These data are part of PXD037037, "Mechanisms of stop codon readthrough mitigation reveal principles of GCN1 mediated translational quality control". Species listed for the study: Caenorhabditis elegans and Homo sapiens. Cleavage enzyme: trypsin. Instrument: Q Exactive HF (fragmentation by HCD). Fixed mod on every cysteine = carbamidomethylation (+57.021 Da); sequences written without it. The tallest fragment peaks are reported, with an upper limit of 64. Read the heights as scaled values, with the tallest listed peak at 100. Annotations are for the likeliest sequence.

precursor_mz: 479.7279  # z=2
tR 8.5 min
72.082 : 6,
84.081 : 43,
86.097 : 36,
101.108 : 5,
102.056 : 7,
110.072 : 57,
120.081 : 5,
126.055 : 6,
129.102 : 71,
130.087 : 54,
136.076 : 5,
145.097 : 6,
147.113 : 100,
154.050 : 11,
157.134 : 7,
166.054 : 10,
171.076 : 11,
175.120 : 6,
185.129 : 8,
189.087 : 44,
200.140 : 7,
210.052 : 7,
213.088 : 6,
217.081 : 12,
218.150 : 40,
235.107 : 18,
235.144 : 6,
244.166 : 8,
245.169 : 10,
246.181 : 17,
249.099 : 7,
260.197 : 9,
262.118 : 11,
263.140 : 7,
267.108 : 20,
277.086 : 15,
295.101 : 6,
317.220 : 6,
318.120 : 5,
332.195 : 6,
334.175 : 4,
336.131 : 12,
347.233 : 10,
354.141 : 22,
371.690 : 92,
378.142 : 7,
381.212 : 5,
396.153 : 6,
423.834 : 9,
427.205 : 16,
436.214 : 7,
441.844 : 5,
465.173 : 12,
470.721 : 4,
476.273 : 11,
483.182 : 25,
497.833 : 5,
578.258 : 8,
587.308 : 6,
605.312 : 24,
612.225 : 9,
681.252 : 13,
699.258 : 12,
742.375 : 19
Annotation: 147.113 is y1 +K, 260.197 is y2 +L, 347.233 is y3 +S, 476.273 is y4 +E, 605.312 is y5 +E, 742.375 is y6 +H, 371.690 is y6^2, 436.214 is y7^2 +E, 217.081 is b2 +SE, 354.141 is b3 +H, 483.182 is b4 +E, 612.225 is b5 +E, 699.258 is b6 +S, 129.102 is y1-18, 130.087 is y1-17, 587.308 is y5-18, 427.205 is y7-18^2, 336.131 is b3-18, 465.173 is b4-18, 681.252 is b6-18, 189.087 is a2, 470.721 is precursor-18^2, 249.099 is int(EH-18), 267.108 is int(EH), 378.142 is int(EHE-18), 396.153 is int(EHE), 84.081 is Imm-K-17, 86.097 is Imm-L/I, 101.108 is Imm-K, 102.056 is Imm-E, 110.072 is Imm-H
Assignment: SEHEESLK, probability 60%; alternatively SEHEESIK, probability 35%
I/L variants: identical fragment masses.
Neutral mass: 957.441 Da